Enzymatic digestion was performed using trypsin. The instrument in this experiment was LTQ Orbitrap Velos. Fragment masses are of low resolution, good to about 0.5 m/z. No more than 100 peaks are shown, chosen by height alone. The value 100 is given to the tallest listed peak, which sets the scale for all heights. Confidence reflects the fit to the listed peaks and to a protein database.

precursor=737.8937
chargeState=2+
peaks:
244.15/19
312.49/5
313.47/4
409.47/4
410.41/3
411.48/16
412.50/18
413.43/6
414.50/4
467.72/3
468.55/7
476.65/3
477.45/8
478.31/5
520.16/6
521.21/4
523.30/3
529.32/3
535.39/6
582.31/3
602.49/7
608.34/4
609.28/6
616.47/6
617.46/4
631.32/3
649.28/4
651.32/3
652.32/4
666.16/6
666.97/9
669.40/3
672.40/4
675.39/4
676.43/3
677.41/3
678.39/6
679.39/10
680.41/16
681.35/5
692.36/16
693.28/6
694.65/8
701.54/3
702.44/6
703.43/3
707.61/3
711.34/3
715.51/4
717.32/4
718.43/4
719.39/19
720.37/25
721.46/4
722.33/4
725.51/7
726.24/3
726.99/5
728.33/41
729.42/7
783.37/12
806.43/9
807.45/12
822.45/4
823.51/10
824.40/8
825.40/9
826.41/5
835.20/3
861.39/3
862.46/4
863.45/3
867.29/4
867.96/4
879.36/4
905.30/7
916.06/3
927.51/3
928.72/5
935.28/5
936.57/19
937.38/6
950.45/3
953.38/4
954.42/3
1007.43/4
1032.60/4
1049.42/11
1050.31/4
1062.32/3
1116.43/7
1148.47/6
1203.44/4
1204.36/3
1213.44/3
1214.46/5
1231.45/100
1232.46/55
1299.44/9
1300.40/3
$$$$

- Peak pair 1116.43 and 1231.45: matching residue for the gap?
  Gap of 115.02 observed, consistent with residue mass 115.03 for aspartate (D).

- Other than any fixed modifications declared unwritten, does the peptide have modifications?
  Nope.

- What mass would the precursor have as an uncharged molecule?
  Computed: 1473.773 Da. Method: (m/z − 1.00728) × 2.

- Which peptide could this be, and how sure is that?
  1. AAALVNKDYGLDPK [0.90]

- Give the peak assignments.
  244.15 y2, 523.30 b6-17, 529.32 y5, 651.32 b7-17, 666.97 y12^2, 692.36 y6, 693.28 y6 iso1, 783.37 b8, 807.45 y7, 1049.42 y9, 1050.31 y9 iso1, 1116.43 b11, 1148.47 y10, 1231.45 b12, 1232.46 b12 iso1

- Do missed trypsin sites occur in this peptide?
  Missed cleavage count: 1; located after K7.

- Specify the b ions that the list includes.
  b8, b11 and b12.

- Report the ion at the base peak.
  m/z 1231.45 corresponds to b12, i.e. the first 12 residues (AAALVNKDYGLD), charge 1+.

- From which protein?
  fumarate hydratase (BEMITA_LOCUS5487, A0A7S5HFZ5), residues 93 to 106.